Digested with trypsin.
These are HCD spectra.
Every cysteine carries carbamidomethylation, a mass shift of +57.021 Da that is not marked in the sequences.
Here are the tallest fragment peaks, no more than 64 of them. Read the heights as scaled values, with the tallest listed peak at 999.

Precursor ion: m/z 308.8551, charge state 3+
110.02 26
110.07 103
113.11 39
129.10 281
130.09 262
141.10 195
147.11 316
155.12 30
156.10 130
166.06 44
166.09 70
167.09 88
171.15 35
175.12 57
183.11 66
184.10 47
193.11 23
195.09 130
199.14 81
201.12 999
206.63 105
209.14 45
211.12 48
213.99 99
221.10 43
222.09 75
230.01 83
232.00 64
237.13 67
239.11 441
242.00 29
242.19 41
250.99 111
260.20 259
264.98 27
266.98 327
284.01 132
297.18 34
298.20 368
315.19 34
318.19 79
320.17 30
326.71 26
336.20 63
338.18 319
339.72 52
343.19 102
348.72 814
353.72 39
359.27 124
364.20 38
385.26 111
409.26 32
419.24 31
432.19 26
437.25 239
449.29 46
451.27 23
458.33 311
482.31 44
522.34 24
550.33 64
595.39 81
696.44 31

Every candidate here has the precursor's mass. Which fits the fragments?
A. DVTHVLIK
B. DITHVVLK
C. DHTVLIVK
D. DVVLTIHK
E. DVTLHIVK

B, DITHVVLK.

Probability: 99%
Annotated peaks:
* 110.07 = imm(H)
* 129.10 = y1-H2O
* 130.09 = y1-NH3
* 147.11 = y1
* 171.15 = int VV-CO
* 199.14 = int VV
* 201.12 = a2
* 209.14 = int HV-CO
* 211.12 = int TH-CO
* 221.10 = int TH-H2O
* 237.13 = int HV
* 239.11 = int TH
* 242.19 = y2-H2O
* 260.20 = y2
* 298.20 = y5++
* 320.17 = int THV-H2O
* 336.20 = int HVV
* 338.18 = int THV
* 339.72 = y6-H2O++
* 348.72 = y6++
* 359.27 = y3
* 437.25 = int THVV
* 449.29 = int HVVL
* 451.27 = int ITHV
* 458.33 = y4
* 595.39 = y5
* 696.44 = y6